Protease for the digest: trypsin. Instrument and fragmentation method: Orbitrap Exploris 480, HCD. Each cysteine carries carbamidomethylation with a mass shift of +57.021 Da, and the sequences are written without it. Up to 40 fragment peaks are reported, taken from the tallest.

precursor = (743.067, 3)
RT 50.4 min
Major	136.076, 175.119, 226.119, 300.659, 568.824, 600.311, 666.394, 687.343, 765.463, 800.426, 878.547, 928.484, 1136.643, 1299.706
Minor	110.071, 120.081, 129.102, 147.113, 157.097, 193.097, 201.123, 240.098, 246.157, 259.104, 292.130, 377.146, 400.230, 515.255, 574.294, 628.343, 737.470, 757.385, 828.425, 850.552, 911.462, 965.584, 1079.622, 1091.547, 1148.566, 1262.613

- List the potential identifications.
  1) RGLPLEVISNGYQISPQEAR (prob. 99%)

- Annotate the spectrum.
  136.076  imm(Y)
175.119  y1+
201.123  internal-IS
226.119  internal-PQ
246.157  y2+
259.104  internal-SNG
292.130  internal-YQ
300.659  y5++
568.824  b11++
600.311  y5+
666.394  b6+
687.343  y6+
737.470  a7+
765.463  b7+
800.426  y7+
850.552  a8+
878.547  b8+
911.462  y8-NH3+
928.484  y8+
965.584  b9+
1079.622  b10+
1091.547  y9+
1136.643  b11+
1148.566  y10+
1262.613  y11+
1299.706  b12+

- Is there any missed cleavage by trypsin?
  The sequence shows 1: after R1.

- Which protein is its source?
  Cruciferin CRU4 (CRU4, P33522, Brassica napus), residues 419 to 438; it is shared, with other genes numbering 3.

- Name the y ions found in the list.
  y1, y2, y5, y6, y7, y8, y9, y10 and y11.

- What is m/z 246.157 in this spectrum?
  That's y2+ at m/z 246.157, in other words the last 2 residues (AR), charge 1+.